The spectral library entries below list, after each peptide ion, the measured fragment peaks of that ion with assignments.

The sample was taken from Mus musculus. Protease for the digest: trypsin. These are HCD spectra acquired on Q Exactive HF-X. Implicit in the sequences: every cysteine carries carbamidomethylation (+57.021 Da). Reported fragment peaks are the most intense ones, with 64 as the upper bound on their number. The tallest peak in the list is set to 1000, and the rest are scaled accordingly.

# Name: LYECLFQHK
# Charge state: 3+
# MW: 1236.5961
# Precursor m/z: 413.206
peak_mz & height & Ion \\
110.072 & 79 & immonium H \\
120.081 & 750 & immonium F \\
129.066 & 34 &  \\
129.102 & 108 & y1-H2O \\
130.087 & 46 & y1-NH3 \\
131.082 & 1000 &  \\
133.043 & 37 & immonium C(cam) \\
136.076 & 290 & immonium Y \\
147.113 & 96 & y1 \\
159.077 & 407 &  \\
159.092 & 39 &  \\
169.097 & 25 &  \\
175.119 & 45 &  \\
186.124 & 33 &  \\
191.118 & 195 &  \\
204.135 & 150 &  \\
216.978 & 52 &  \\
217.131 & 64 &  \\
219.113 & 177 &  \\
224.632 & 68 &  \\
231.112 & 58 &  \\
245.129 & 52 &  \\
246.128 & 26 &  \\
249.160 & 79 & a2 \\
261.123 & 35 &  \\
265.119 & 90 &  \\
266.160 & 27 & y2-H2O \\
272.070 & 29 &  \\
272.171 & 30 &  \\
284.171 & 63 & y2 \\
293.114 & 45 &  \\
294.182 & 32 &  \\
302.150 & 40 &  \\
303.933 & 35 &  \\
306.145 & 98 &  \\
316.165 & 30 &  \\
320.158 & 46 &  \\
322.188 & 39 &  \\
333.684 & 44 &  \\
351.202 & 78 &  \\
366.221 & 30 &  \\
394.218 & 28 & y3-H2O \\
395.203 & 31 & y3-NH3 \\
404.211 & 79 &  \\
416.711 & 50 & y6^2 \\
430.246 & 69 &  \\
448.256 & 878 &  \\
451.229 & 49 &  \\
453.144 & 32 & int. YEC \\
466.267 & 60 &  \\
467.269 & 66 &  \\
472.228 & 63 & y7-H2O^2 \\
501.282 & 36 &  \\
519.293 & 333 &  \\
520.303 & 87 &  \\
550.300 & 59 &  \\
559.300 & 72 & y4 \\
562.764 & 57 & y8^2 \\
585.315 & 63 &  \\
609.341 & 27 &  \\
666.361 & 487 &  \\
672.384 & 56 & y5 \\
737.399 & 39 &  \\
832.417 & 72 & y6 \\
Chance of being right: 99%

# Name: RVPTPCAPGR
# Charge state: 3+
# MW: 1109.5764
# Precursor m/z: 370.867
peak_mz & height & Ion \\
110.072 & 139 &  \\
112.086 & 66 & immonium R-NH3 \\
115.087 & 195 &  \\
120.081 & 117 &  \\
129.103 & 271 &  \\
130.086 & 87 &  \\
136.076 & 105 &  \\
155.082 & 80 &  \\
165.100 & 79 & y3^2 \\
175.120 & 304 & y1 \\
191.597 & 65 &  \\
204.639 & 173 &  \\
211.808 & 76 &  \\
213.090 & 72 &  \\
216.198 & 704 &  \\
241.416 & 80 &  \\
253.167 & 176 &  \\
256.177 & 309 & b2 \\
267.164 & 102 & b5-H2O^2 \\
270.193 & 297 &  \\
271.085 & 94 &  \\
278.968 & 77 &  \\
303.944 & 329 &  \\
312.171 & 112 & y3-NH3 \\
322.161 & 549 &  \\
329.156 & 110 & y6^2 \\
329.196 & 558 & y3 \\
362.180 & 90 &  \\
400.230 & 394 & y4 \\
410.246 & 136 &  \\
426.283 & 106 & a4 \\
431.238 & 177 &  \\
436.268 & 140 & b4-H2O \\
454.276 & 405 & b4 \\
473.749 & 65 &  \\
546.265 & 142 &  \\
560.263 & 320 & y5 \\
620.348 & 95 &  \\
643.317 & 1000 &  \\
657.314 & 190 & y6 \\
682.331 & 87 &  \\
864.842 & 82 &  \\
Chance of being right: 99%

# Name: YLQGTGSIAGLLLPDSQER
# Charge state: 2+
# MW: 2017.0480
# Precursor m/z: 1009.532
peak_mz & height & Ion \\
101.071 & 149 & immonium Q \\
110.072 & 40 &  \\
120.081 & 61 &  \\
129.103 & 79 &  \\
130.087 & 38 &  \\
136.076 & 143 & immonium Y \\
147.113 & 59 &  \\
175.119 & 94 & y1 \\
242.151 & 35 & int. LQ \\
249.160 & 109 & a2 \\
277.156 & 82 & b2 \\
303.906 & 58 &  \\
303.951 & 106 &  \\
405.215 & 70 & b3 \\
407.198 & 44 &  \\
509.241 & 44 &  \\
519.253 & 225 & y4 \\
522.224 & 51 &  \\
545.273 & 40 & b5-H2O \\
563.284 & 42 & b5 \\
579.296 & 63 &  \\
654.323 & 42 &  \\
689.328 & 66 & b7-H2O \\
690.321 & 37 &  \\
731.332 & 1000 & y6 \\
736.845 & 48 &  \\
784.398 & 49 &  \\
802.410 & 65 & b8-H2O \\
844.416 & 425 & y7 \\
862.454 & 40 & y17-H2O^2 \\
862.955 & 48 & y17-NH3^2 \\
863.463 & 56 & a9 \\
871.471 & 41 &  \\
873.457 & 51 & b9-H2O \\
891.457 & 39 & b9 \\
902.468 & 50 &  \\
906.435 & 121 &  \\
906.933 & 182 &  \\
930.483 & 51 &  \\
957.501 & 294 & y8 \\
987.969 & 211 &  \\
988.467 & 298 &  \\
1000.517 & 76 & precursor-H2O^2 \\
1001.003 & 124 &  \\
1001.478 & 95 &  \\
1043.554 & 49 & b11-H2O \\
1061.568 & 40 & b11 \\
1062.545 & 37 &  \\
1070.585 & 88 & y9 \\
1127.606 & 405 & y10 \\
1156.631 & 44 & b12-H2O \\
1157.620 & 53 & b12-NH3 \\
1174.654 & 35 & b12 \\
1175.640 & 43 &  \\
1198.644 & 474 & y11 \\
1311.729 & 104 & y12 \\
1321.620 & 65 &  \\
1365.746 & 51 &  \\
1398.767 & 55 & y13 \\
1455.778 & 145 & y14 \\
1473.688 & 35 &  \\
1556.816 & 45 & y15 \\
1557.844 & 38 &  \\
1613.836 & 100 & y16 \\
Chance of being right: 99%